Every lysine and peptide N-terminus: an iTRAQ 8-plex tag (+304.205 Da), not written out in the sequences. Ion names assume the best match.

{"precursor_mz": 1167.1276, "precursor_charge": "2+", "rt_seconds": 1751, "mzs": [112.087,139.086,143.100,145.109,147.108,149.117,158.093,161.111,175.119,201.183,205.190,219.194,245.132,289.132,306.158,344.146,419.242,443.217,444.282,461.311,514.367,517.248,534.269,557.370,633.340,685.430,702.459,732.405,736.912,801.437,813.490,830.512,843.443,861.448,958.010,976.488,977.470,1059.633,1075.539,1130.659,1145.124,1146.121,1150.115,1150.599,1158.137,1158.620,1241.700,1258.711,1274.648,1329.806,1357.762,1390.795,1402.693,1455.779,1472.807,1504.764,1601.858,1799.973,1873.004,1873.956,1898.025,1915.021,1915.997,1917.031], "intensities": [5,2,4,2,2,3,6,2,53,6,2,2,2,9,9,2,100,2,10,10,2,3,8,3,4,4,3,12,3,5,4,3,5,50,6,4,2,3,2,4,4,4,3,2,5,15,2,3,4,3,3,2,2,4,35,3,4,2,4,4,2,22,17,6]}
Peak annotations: 112.087 R-NH3 immonium, 158.093 y1-NH3, 175.119 y1, 245.132 int IM, 289.132 y2-NH3, 306.158 y2, 344.146 int VDE, 419.242 y3, 461.311 b1, 517.248 y4-NH3, 534.269 y4, 557.370 b2-NH3, 633.340 y5, 685.430 b3-NH3, 702.459 b3, 732.405 y6, 736.912 b10++, 801.437 b11++, 813.490 b4-NH3, 830.512 b4, 843.443 y7-H2O, 861.448 y7, 958.010 b14++, 976.488 y8, 1059.633 b6, 1075.539 y9, 1130.659 b7, 1158.137 precursor-H2O++, 1158.620 precursor-NH3++, 1241.700 b8-NH3, 1258.711 b8, 1274.648 y11, 1357.762 b9, 1402.693 y12, 1455.779 b10-NH3, 1472.807 b10, 1601.858 b11, 1799.973 b13, 1898.025 b14-NH3, 1915.021 b14
Assignment: RLQQTQAQVDEVVDIMR
Estimated probability: 0.99
Could also be: none close
Calculated monoisotopic mass: 2332.2476 Da; Mass error: -3.0 ppm; Matched intensity: 82%; Backbone bonds with an ion: 15 of 16; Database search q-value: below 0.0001

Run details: Sample species: Acanthochromis polyacanthus. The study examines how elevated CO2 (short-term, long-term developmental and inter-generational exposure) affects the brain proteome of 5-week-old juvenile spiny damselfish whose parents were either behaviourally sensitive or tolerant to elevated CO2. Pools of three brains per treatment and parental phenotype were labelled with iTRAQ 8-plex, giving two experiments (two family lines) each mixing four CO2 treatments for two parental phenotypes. Conditions of this sample: material: whole brain; time: juvenile, 5 weeks old; extract: protein, tryptic peptides, SCX fractionated; mixed channels: control and elevated CO2 (short-term, long-term, inter-generational) for sensitive and tolerant parental phenotypes. Digestion was done with trypsin. MS instrument: Q Exactive HF.